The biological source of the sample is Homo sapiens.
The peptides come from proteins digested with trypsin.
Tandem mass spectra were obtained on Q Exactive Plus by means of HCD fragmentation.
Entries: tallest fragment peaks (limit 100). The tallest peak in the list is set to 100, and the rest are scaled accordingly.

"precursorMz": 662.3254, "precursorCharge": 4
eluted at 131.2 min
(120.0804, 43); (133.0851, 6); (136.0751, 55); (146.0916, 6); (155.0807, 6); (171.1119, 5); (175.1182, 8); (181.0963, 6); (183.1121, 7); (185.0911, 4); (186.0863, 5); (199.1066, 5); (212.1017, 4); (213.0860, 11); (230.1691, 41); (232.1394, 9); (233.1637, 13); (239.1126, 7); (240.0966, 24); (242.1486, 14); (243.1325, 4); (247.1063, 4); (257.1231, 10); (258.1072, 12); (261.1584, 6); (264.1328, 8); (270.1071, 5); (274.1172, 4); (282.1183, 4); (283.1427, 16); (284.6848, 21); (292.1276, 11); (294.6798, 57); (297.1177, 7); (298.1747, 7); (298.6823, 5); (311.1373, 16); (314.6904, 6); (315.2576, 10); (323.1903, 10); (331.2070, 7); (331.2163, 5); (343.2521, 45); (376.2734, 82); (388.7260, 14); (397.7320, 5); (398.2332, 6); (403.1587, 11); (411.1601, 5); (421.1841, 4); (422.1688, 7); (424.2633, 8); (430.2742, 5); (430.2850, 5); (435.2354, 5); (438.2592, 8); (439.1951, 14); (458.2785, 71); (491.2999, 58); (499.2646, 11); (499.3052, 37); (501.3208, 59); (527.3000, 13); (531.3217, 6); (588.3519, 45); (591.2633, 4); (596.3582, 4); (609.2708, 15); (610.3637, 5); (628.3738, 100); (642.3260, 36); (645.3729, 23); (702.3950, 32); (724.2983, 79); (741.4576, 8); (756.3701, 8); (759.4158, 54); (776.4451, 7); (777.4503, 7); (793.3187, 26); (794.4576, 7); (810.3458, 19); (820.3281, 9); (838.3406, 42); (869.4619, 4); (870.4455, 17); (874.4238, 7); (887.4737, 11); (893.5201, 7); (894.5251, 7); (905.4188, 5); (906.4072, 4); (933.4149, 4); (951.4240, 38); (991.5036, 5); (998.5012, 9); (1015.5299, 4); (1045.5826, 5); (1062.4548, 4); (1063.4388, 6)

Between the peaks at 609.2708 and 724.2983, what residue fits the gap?
The separation is 115.0275, consistent with aspartate (D) at residue mass 115.0269.

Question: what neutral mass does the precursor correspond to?
The calculation (m/z − 1.00728) × 4 returns 2645.272 Da.

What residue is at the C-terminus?
Lysine, written K.

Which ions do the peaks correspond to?
120.0804	immonium F
136.0751	immonium Y
155.0807	int GP
185.0911	int PD-CO
186.0863	int QG
212.1017	int GGP
213.0860	int PD
230.1691	cleaved tag
233.1637	int FI-CO
240.0966	int EQ-H2O
242.1486	int IQ
243.1325	int LE
257.1231	int QQ
258.1072	int EQ
261.1584	int FI
264.1328	int QY-CO
270.1071	int GPD
283.1427	int YF-CO
292.1276	int QY
294.6798	y3²⁺
311.1373	int YF
315.2576	a1
323.1903	y4²⁺
343.2521	b1
376.2734	y1
430.2850	a2
435.2354	y7-H2O²⁺
439.1951	int QYF
458.2785	b2
491.2999	y2
499.2646	y8-H2O²⁺
588.3519	y3
591.2633	b3-H2O
609.2708	b3
645.3729	y4
702.3950	y5
724.2983	b4
759.4158	y6
810.3458	a5
820.3281	b5-H2O
838.3406	b5
869.4619	y7-H2O
870.4455	y7-NH3
887.4737	y7
933.4149	b6-H2O
951.4240	b6
998.5012	y8-NH3
1015.5299	y8
1062.4548	b7-H2O
1063.4388	b7-NH3

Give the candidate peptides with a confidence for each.
1) [TMT6plex]-IDC[Trioxidation]DNLEQYFIQQGGGPDK[TMT6plex] | 90%

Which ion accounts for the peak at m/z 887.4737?
What appears at m/z 887.4737 is y7, namely the last 7 residues (QGGGPDK), charge 1+.